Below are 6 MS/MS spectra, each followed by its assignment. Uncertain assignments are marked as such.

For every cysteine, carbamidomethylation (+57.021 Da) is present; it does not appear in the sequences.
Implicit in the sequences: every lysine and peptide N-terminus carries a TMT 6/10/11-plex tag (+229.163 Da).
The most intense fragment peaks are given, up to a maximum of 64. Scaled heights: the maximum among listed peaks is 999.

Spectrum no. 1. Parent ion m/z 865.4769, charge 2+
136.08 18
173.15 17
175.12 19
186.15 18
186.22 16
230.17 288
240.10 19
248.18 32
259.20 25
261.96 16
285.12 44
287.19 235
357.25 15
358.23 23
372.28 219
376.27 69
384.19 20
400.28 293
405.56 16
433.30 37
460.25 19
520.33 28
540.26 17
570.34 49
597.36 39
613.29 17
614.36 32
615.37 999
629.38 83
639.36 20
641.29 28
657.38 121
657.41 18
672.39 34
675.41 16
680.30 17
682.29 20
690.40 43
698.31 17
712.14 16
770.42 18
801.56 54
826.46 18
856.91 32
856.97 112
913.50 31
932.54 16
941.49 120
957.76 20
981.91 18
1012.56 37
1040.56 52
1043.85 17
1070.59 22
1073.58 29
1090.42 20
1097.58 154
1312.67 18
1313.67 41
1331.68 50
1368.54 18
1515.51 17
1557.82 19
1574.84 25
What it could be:
- GLP[+15.9949]GSP[+15.9949]GNVGP[+15.9949]SGK: 75%
Interpreted peaks: y4-H2O at 615.37, b2 at 400.28, tag ion at 230.17, b1 at 287.19, a2 at 372.28, b10 at 1097.58, b5 at 657.38, b8 at 941.49, a5 at 629.38, y1 at 376.27, b9 at 1040.56, b4 at 570.34, int. P[+15.9949]GN at 285.12, y5 at 690.40, y2 at 433.30, a9 at 1012.56, y5-H2O at 672.39, a8 at 913.50, y9 at 1073.58, y3 at 520.33, a1 at 259.20, b5-H2O at 639.36, int. P[+15.9949]GNV at 384.19, b6 at 770.42, y12-H2O at 1312.67

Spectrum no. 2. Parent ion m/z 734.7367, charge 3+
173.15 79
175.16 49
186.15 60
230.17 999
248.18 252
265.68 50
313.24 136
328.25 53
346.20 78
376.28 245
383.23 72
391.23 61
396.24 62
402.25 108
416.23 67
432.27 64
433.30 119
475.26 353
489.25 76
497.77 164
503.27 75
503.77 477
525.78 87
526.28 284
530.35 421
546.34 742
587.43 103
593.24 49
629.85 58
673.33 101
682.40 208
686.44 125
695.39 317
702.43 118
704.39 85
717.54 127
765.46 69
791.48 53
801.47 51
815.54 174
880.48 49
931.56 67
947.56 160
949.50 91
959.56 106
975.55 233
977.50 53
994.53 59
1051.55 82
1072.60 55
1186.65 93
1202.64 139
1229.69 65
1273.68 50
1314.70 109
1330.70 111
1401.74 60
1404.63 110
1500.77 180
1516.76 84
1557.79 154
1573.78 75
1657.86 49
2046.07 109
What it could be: unknown

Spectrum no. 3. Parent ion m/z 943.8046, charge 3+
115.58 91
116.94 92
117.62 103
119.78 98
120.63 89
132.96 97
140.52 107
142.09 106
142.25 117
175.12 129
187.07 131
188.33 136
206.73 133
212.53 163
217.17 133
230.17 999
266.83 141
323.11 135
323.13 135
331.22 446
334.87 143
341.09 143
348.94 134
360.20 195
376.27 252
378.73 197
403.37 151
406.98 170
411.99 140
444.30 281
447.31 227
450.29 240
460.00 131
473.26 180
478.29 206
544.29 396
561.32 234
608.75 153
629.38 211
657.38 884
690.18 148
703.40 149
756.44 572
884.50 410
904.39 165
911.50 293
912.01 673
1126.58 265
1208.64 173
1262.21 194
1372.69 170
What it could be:
- ENALVQM[+15.9949]ADASQAQLAMNHLSGQR as its M+1 isotope: 65%
- ENALVQMADASQAQLAM[+15.9949]NHLSGQR as its M+1 isotope: 25%
The fragments leave the site open.
Protein's organism: Mus musculus
Interpreted peaks for the first candidate: tag ion at 230.17, b4 at 657.38, b5 at 756.44, a1 at 331.22, b6 at 884.50, b3 at 544.29, y10 at 1126.58, a4 at 629.38, y3 at 360.20, b2 at 473.26, y1 at 175.12

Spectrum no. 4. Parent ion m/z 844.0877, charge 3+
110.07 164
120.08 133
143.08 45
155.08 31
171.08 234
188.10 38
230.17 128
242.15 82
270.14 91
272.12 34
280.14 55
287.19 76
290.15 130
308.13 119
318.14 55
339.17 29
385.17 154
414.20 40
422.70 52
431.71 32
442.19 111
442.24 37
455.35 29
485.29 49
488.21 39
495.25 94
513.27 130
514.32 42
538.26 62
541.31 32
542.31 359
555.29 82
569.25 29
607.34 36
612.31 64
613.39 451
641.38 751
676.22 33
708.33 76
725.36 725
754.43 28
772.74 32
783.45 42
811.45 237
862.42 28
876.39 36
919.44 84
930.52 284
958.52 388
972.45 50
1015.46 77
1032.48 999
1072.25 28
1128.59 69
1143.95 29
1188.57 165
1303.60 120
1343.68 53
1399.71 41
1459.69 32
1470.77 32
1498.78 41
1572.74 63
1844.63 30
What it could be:
- GPTGVP[+15.9949]GFP[+15.9949]GVDGVP[+15.9949]GHP[+15.9949]GP[+15.9949]P[+15.9949]GPR: 65%
Interpreted peaks: y10 at 1032.48, b5 at 641.38, y7 at 725.36, a5 at 613.39, b8 at 958.52, b4 at 542.31, a8 at 930.52, b7 at 811.45, int. P[+15.9949]G at 171.08, y12 at 1188.57, imm H at 110.07, int. P[+15.9949]GVD at 385.17, imm F at 120.08, tag ion at 230.17, y13 at 1303.60, int. P[+15.9949]GH at 308.13, int. P[+15.9949]GVDG at 442.19, int. GVP[+15.9949] at 270.14, y9 at 919.44, y5 at 555.29, y10-NH3 at 1015.46, b1 at 287.19, y7-NH3 at 708.33, b10 at 1128.59, y6 at 612.31, y16 at 1572.74, y5-NH3 at 538.26, int. P[+15.9949]GF at 318.14, b3 at 485.29, int. P[+15.9949]G-CO at 143.08, a7 at 783.45, a4 at 514.32, b14 at 1498.78, b13 at 1399.71, int. P[+15.9949]GFP[+15.9949]G at 488.21, y4 at 442.24, int. GVD at 272.12, y15 at 1459.69, y8++ at 431.71, a14 at 1470.77, int. GP at 155.08, b6 at 754.43, y8 at 862.42

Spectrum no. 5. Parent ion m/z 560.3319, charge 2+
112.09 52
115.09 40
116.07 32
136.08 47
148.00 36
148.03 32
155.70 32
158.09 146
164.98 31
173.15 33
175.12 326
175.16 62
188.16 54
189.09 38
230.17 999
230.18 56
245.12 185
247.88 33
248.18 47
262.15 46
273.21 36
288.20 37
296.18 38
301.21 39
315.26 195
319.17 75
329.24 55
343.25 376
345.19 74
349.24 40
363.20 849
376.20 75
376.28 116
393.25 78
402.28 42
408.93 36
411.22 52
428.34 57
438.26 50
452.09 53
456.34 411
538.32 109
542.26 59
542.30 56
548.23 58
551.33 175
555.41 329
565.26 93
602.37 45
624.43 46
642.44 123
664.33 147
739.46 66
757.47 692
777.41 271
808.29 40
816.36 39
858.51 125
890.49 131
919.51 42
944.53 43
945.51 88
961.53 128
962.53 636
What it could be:
- LLVSDTSR: 99%
Formula: C45[13C]4H87N12[15N]O16 | Monoisotopic mass: 1118.6498 Da | Mass error: -0.5 ppm | Explained intensity: 68% | Protein's organism: Mus musculus
Interpreted peaks: tag ion at 230.17, y3 at 363.20, b5 at 757.47, b2 at 456.34, b1 at 343.25, b3 at 555.41, y1 at 175.12, y7 at 777.41, a1 at 315.26, y2-NH3 at 245.12, prec-H2O++ at 551.33, y6 at 664.33, y1-NH3 at 158.09, b6 at 858.51, b4 at 642.44, y5 at 565.26, y3-H2O at 345.19, b5-H2O at 739.46, y5-NH3 at 548.23, a2 at 428.34, imm R-NH3 at 112.09, y2 at 262.15, b4-H2O at 624.43, int. TS at 189.09

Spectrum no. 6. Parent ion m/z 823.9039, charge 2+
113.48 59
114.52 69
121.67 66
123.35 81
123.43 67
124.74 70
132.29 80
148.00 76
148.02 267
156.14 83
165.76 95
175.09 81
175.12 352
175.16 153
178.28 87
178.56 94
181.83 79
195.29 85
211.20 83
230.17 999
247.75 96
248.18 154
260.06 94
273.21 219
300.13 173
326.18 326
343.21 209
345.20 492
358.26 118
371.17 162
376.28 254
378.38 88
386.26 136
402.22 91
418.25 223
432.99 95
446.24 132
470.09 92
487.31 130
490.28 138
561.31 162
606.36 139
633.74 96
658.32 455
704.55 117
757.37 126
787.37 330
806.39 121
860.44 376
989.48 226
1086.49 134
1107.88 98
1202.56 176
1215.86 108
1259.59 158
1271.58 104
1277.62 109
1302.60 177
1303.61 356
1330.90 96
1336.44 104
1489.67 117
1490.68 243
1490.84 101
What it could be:
- DTPDEP[+15.9949]WAFPAR: 50%
- DTPDEPW[+15.9949]AFPAR: 20%
The fragments leave the site open.
Interpreted peaks for the first candidate: tag ion at 230.17, b1 at 345.20, b4 at 658.32, y7 at 860.44, y1 at 175.12, b5 at 787.37, y3-NH3 at 326.18, y8 at 989.48, a2 at 418.25, y3 at 343.21, y11 at 1302.60, y5 at 561.31, int. P[+15.9949]WA at 371.17, y4 at 490.28, b7 at 1086.49, b2 at 446.24

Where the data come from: Sample organism: Mus musculus. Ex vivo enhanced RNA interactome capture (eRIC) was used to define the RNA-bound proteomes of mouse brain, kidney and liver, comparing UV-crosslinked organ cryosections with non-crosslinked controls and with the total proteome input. The sample was digested using trypsin. The mass spectrometer used for acquisition was Orbitrap Fusion Lumos.